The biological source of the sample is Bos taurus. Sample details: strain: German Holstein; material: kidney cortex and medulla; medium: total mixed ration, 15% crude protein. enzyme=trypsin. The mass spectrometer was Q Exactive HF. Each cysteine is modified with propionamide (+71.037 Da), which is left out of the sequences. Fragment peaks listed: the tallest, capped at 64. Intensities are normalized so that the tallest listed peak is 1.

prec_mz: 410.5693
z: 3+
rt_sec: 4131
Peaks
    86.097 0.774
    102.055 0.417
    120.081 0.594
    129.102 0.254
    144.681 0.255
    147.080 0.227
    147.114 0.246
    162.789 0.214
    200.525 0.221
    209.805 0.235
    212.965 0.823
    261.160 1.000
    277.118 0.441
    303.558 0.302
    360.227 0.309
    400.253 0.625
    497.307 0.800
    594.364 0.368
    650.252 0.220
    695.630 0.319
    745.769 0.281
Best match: IFVFEPPPGVK, probability 0.99
Modified residues: none; Formula: C62H92N12O14; Calculated mass: 1228.6856 Da; Mass error: +0.4 ppm; Matched intensity: 65%; Bonds covered: 6 of 10; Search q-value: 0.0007; Species: Bos taurus
Fragment annotation: b2 (261.160); y5 (497.307); imm. L/I (86.097); y4 (400.253); imm. F (120.081); internal-FE (277.118); imm. E (102.055); y6 (594.364); b3 (360.227); y1-H2O (129.102); y1 (147.114)